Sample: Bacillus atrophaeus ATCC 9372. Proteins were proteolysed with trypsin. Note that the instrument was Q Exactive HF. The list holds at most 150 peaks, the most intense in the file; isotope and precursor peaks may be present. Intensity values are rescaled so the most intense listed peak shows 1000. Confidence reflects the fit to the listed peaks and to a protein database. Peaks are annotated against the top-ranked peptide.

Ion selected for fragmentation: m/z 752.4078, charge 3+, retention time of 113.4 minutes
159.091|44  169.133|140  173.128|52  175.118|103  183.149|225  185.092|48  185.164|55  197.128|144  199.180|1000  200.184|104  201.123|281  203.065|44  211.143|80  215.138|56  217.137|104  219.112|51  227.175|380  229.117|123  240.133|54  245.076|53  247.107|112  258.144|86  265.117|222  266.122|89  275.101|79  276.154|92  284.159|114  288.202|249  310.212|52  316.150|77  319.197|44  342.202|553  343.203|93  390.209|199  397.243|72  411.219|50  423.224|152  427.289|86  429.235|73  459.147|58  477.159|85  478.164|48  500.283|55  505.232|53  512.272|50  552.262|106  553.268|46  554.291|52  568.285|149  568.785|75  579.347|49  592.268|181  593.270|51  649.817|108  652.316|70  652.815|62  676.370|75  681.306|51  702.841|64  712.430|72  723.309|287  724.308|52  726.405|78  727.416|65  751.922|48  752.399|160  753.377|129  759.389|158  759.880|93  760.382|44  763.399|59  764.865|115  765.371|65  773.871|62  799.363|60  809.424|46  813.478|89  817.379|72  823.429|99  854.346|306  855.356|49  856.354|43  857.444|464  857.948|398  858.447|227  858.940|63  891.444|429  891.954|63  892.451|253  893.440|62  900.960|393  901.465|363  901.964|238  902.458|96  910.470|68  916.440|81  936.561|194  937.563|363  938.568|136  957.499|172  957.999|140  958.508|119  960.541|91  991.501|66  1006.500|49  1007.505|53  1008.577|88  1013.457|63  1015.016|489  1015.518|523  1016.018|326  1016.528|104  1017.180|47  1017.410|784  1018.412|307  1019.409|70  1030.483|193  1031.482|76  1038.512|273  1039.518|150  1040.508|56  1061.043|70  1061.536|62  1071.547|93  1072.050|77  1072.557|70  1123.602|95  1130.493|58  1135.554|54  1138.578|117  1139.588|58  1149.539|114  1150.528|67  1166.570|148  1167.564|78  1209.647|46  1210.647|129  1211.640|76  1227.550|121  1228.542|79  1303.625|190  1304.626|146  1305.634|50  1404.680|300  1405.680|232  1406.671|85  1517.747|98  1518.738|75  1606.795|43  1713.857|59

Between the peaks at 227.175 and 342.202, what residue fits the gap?
The gap is 115.027, which matches aspartate (D), residue mass 115.027.

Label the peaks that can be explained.
y2 276.154; y3 423.224; y4 552.262; y5 681.306; y7 891.444; y8 1038.512; y9 1166.570; y10 1303.625; y10 2+ 652.316; y11 1404.680; y11 2+ 702.841; y12 1517.747; y12 2+ 759.389; y14 1713.857; y14 2+ 857.444; y15 2+ 900.960; y16 2+ 957.499; y17 2+ 1015.016; y18 2+ 1071.547; b2 227.175; b3 342.202; y2-H2O 258.144; y9-NH3 1149.539; a2 199.180; prec 3+ 752.399; internal PV-CO 169.133; internal IS-CO 173.128; internal PL-CO 183.149; internal SP 185.092; internal PV 197.128; internal IS 201.123; internal PL 211.143; internal IT 215.138; internal LD 229.117; internal HQ 266.122; internal SPV 284.159; internal PVI 310.212; internal DIS 316.150; internal ISPV 397.243; internal LDIS 429.235; a2 13C 200.184; b3 13C 343.203; y4 13C 553.268; y10 2+ 13C 652.815; y14 2+ 13C 857.948; y14 2+ 13C2 858.447; y7 13C 892.451; y15 2+ 13C 901.465; y15 2+ 13C2 901.964; y15 2+ 13C3 902.458; y16 2+ 13C 957.999; y16 2+ 13C2 958.508; y17 2+ 13C 1015.518; y17 2+ 13C2 1016.018; y17 2+ 13C3 1016.528; y8 13C 1039.518; y18 2+ 13C 1072.050; y18 2+ 13C2 1072.557; y9 13C 1167.564; y10 13C 1304.626; y10 13C2 1305.634; y11 13C 1405.680; y12 13C 1518.738

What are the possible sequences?
LLDISPVITHQFPLEEFEK
Assignment confidence: 90%
Other candidates: none

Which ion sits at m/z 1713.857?
The peak at m/z 1713.857 is the ion y14, which here means the last 14 residues (PVITHQFPLEEFEK), charge 1+.